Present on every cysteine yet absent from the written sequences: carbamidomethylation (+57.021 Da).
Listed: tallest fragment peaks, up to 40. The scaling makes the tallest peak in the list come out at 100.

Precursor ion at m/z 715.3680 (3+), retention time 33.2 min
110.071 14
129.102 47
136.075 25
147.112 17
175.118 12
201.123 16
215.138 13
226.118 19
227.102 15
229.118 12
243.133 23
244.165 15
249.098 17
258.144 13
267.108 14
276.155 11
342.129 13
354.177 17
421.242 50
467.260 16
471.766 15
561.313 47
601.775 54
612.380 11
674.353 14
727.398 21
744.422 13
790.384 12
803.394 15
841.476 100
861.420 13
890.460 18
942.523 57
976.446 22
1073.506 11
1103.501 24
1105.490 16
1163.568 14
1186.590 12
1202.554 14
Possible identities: {"LKDM(+15.99)AVEAGN(+0.98)GVTPQQLVEK": "85%", "anything else": "15%"}
Modified residues: oxidation on M4 and deamidation on N10
Molecular formula: C91H154N24O33S
Mass error: -0.4 ppm
Bonds covered: 8 of 19
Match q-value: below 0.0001
Order not fixed by the main ion series: L1-V6, A8-G11, Q15-V18
Fragment ions:
841.476	y7
942.523	y8
421.242	y7^2
129.102	y1-H2O
1103.501	b11
727.398	y6-NH3
226.118	int(PQ)
147.112	y1
354.177	int(PQQ)
467.260	int(PQQL)
201.123	int(VT)
803.394	b7
471.766	y8^2
674.353	b6
744.422	y6
258.144	y2-H2O
229.118	int(VE)
276.155	y2

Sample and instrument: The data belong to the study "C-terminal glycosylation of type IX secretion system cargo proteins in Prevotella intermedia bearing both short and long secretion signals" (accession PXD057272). The origin of the sample is Prevotella intermedia ATCC 25611 = DSM 20706. Experimental condition: strain: ATCC 25611; medium: brain-heart infusion and tryptic soy broth with hemin, vitamin K and cysteine; time: 24 h growth. Digestion: trypsin. The spectra were recorded on Orbitrap Fusion Lumos.